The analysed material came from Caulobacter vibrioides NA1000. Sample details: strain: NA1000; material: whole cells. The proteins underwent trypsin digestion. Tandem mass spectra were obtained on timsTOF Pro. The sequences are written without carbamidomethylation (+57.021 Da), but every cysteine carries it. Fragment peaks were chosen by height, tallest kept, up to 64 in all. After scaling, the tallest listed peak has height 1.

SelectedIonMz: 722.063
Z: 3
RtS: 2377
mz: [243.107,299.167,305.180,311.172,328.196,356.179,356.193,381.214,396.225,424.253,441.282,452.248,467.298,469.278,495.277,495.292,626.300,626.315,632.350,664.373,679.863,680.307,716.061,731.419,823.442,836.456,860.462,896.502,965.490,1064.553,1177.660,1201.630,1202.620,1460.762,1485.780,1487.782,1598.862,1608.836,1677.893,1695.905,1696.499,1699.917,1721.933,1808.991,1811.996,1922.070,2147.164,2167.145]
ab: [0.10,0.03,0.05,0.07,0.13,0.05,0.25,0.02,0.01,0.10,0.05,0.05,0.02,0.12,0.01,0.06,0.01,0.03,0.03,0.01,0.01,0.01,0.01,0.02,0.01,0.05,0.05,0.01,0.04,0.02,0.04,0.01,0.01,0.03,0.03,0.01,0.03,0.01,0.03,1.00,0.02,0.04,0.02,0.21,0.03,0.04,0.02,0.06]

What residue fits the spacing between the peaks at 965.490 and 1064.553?
Here the gap is 99.063, a match for valine (V) with its residue mass of 99.068.

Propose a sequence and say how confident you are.
* GANLIPLQGVHVEPIGTYSAK (confidence 0.99)

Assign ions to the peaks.
- 1695.91: y16
- 356.19: b4
- 1808.99: y17
- 328.20: a4
- 469.28: b5
- 243.11: b3
- 495.29: PLQGV internal
- 452.25: b5-17
- 441.28: a5
- 305.18: y3
- 836.46: y8
- 965.49: y9
- 1922.07: y18
- 626.32: y6
- 1598.86: y15
- 632.35: PLQGVH internal
- 1677.89: y16-18
- 1485.78: y14
- 1064.55: y10
- 396.23: PLQG internal
- 716.06: parent-18^3+
- 896.50: y17-17^2+
- 1201.63: y11

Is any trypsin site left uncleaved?
Missed cleavages: none.

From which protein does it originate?
Lipoprotein (CCNA_02747, A0A0H3CD03), residues 101 to 121.